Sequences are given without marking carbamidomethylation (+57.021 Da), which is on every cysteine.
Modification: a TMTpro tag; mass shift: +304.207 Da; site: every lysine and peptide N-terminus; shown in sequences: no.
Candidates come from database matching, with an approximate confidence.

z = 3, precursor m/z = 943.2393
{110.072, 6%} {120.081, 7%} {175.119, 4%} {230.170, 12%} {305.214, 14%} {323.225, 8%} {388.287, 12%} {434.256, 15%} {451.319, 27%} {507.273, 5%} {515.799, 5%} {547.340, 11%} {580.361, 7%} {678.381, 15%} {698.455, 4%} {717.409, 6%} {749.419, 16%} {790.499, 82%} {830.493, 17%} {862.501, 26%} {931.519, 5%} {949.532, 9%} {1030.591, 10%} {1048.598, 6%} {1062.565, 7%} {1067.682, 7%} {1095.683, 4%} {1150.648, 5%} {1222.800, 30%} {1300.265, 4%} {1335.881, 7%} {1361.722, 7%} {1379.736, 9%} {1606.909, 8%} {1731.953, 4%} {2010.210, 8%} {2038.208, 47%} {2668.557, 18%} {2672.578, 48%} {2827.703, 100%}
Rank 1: EIMALSVTETLIKPLEK
How sure: 99%
Modified residues: only the fixed ones | Chemical formula: C110[13C]21H226N22[15N]6O36S | Error: -0.0 ppm | Bond coverage: 13 of 16 | Protein's organism: Python bivittatus | Order not fixed by the main ion series: T8-T10, P14-L15
Assigned peaks: 451.319 [y(1)], 580.361 [y(2)], 790.499 [y(4)], 1222.800 [y(5)], 1335.881 [y(6)], 434.256 [b(1)], 547.340 [b(2)], 678.381 [b(3)], 749.419 [b(4)], 862.501 [b(5)], 949.532 [b(6)], 1048.598 [b(7)], 1379.736 [b(10)], 2038.208 [b(13)], 931.519 [b(6)-H2O], 1030.591 [b(7)-H2O], 1361.722 [b(10)-H2O], 2010.210 [a(13)], 2827.703 [p], 305.214 [cleaved tag]

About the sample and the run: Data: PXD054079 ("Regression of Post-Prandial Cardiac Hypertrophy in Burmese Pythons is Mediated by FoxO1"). Taxon: Python bivittatus. The sample: material: heart ventricle tissue; mixed: pooled feeding timepoints (TMT multiplex). The protein sample was treated with trypsin for digestion. These spectra were measured on Q Exactive HF-X. Peaks come from MaxQuant's processed lists, in which most multiply charged fragments are given as 1+.